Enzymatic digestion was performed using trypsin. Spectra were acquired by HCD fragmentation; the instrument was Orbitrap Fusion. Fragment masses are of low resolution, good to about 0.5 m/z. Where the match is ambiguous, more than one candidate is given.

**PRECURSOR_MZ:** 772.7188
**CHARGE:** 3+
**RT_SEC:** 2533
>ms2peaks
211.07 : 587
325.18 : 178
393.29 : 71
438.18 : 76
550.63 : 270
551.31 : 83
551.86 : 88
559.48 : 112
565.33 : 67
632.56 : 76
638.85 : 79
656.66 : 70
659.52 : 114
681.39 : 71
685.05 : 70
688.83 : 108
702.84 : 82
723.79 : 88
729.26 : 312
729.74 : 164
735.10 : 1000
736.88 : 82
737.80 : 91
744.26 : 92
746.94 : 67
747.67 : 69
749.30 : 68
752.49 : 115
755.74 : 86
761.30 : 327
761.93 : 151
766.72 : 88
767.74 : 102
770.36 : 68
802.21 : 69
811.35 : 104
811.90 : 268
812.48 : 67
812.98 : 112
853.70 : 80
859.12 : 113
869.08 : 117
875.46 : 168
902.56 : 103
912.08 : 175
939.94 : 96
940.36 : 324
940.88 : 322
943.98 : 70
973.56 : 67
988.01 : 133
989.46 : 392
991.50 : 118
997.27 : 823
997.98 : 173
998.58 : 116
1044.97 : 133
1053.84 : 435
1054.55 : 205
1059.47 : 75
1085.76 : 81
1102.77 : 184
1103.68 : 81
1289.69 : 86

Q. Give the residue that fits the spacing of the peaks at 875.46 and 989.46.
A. Here the gap is 114.00, a match for asparagine (N) with its residue mass of 114.04.

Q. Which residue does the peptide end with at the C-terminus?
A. K (lysine).

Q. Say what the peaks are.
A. 875.46 [y7], 989.46 [y8 +N], 559.48 [y9++ +Q], 1289.69 [y11 +GD], 688.83 [y12++ +S], 761.30 [y14++ +SG], 811.35 [y15++ +T], 939.94 [y18++ +GSL], 997.27 [y19++ +N], 1053.84 [y20++ +L], 702.84 [y20+++], 735.10 [y21+++ +P], 211.07 [b2 +LP], 1085.76 [b21++], 770.36 [y6-H2O], 902.56 [y17-H2O++], 988.01 [y19-H2O++], 565.33 [b6-NH3], 766.72 [precursor-H2O+++]

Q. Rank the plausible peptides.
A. LPLNGSLTSGSGDQNSELRNEK
Reliability: 0.99

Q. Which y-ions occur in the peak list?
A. y7, y8, y9, y11, y12, y14, y15, y18, y19, y20 and y21.

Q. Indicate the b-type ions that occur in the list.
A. b2 and b21.